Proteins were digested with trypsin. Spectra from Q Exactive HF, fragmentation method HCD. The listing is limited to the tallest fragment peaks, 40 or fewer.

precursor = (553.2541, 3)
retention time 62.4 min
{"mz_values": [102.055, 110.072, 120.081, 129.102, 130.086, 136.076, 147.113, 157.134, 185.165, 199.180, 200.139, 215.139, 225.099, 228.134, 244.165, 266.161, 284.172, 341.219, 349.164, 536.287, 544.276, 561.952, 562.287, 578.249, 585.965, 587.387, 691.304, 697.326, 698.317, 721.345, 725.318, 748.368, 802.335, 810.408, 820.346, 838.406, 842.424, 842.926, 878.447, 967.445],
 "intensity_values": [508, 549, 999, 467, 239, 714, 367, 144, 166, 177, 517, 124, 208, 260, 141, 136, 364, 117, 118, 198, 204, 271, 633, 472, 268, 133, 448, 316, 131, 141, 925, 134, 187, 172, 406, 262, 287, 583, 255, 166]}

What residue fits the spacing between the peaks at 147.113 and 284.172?
The spacing of 137.059 matches histidine (H), whose residue mass is 137.059.

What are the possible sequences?
1. NRGFCFLEYEDHK	99%

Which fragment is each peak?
{"y1": 147.113, "y2": 284.172, "y5": 691.304, "y6": 820.346, "b5": 578.249, "b6": 725.318, "b7": 838.406, "b8": 967.445, "y1-H2O": 129.102, "y1-NH3": 130.086, "y2-H2O": 266.161, "y6-H2O": 802.335, "a6": 697.326, "a7": 810.408, "Imm-E": 102.055, "Imm-H": 110.072, "Imm-F": 120.081, "Imm-Y": 136.076}

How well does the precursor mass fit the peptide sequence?
The calculated m/z equals 553.2524; accordingly, the error equals +3.0 ppm.

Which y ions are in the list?
y1, y2, y5 and y6.

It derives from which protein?
Heterogeneous nuclear ribonucleoprotein Q (Syncrip, Q7TMK9), residues 285 to 297; it is shared, with other genes numbering 1.

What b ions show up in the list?
b5, b6, b7 and b8.